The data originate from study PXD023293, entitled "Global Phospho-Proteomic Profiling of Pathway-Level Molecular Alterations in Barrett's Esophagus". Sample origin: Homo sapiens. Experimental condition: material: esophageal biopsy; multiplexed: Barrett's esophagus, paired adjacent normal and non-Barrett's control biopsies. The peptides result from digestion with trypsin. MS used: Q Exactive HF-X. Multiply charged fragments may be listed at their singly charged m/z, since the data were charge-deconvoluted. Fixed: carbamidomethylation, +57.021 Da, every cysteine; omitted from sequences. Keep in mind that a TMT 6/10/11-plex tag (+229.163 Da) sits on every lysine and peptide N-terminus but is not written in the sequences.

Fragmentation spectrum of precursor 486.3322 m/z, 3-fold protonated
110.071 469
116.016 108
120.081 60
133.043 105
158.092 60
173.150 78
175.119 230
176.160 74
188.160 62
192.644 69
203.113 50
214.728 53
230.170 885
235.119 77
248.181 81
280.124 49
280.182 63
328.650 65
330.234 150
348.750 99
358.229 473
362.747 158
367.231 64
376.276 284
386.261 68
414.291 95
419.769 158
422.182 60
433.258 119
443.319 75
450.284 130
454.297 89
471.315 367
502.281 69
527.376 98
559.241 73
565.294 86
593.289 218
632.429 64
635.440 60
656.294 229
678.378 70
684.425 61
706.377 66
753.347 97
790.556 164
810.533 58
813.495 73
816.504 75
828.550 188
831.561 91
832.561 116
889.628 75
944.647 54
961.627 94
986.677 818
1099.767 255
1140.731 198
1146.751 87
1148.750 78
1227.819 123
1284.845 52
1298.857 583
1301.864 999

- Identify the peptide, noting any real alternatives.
  QLPVGKK
Probability correct: 95%

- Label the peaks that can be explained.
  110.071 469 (n/a)
116.016 108 (n/a)
120.081 60 (n/a)
133.043 105 (n/a)
158.092 60 (n/a)
173.150 78 (n/a)
175.119 230 (n/a)
176.160 74 (n/a)
188.160 62 (n/a)
192.644 69 (n/a)
203.113 50 (n/a)
214.728 53 (n/a)
230.170 885 (cleaved tag)
235.119 77 (n/a)
248.181 81 (n/a)
280.124 49 (n/a)
280.182 63 (n/a)
328.650 65 (n/a)
330.234 150 (a1+)
348.750 99 (n/a)
358.229 473 (b1+)
362.747 158 (n/a)
367.231 64 (n/a)
376.276 284 (y1+)
386.261 68 (n/a)
414.291 95 (n/a)
419.769 158 (n/a)
422.182 60 (n/a)
433.258 119 (n/a)
443.319 75 (a2+)
450.284 130 (n/a)
454.297 89 (n/a)
471.315 367 (b2+)
502.281 69 (n/a)
527.376 98 (n/a)
559.241 73 (n/a)
565.294 86 (n/a)
593.289 218 (n/a)
632.429 64 (n/a)
635.440 60 (n/a)
656.294 229 (n/a)
678.378 70 (n/a)
684.425 61 (n/a)
706.377 66 (n/a)
753.347 97 (n/a)
790.556 164 (y3+)
810.533 58 (n/a)
813.495 73 (n/a)
816.504 75 (n/a)
828.550 188 (n/a)
831.561 91 (n/a)
832.561 116 (n/a)
889.628 75 (y4+)
944.647 54 (n/a)
961.627 94 (n/a)
986.677 818 (y5+)
1099.767 255 (y6+)
1140.731 198 (n/a)
1146.751 87 (n/a)
1148.750 78 (n/a)
1227.819 123 (n/a)
1284.845 52 (n/a)
1298.857 583 (n/a)
1301.864 999 (n/a)

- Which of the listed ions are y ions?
  y1, y3, y4, y5 and y6.

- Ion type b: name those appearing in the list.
  b1 and b2.

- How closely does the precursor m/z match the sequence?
  The computed m/z is 486.3321; the error is therefore +0.1 ppm.

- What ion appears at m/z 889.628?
  m/z 889.628 represents y4+, namely the last 4 residues (VGKK), charge 1+.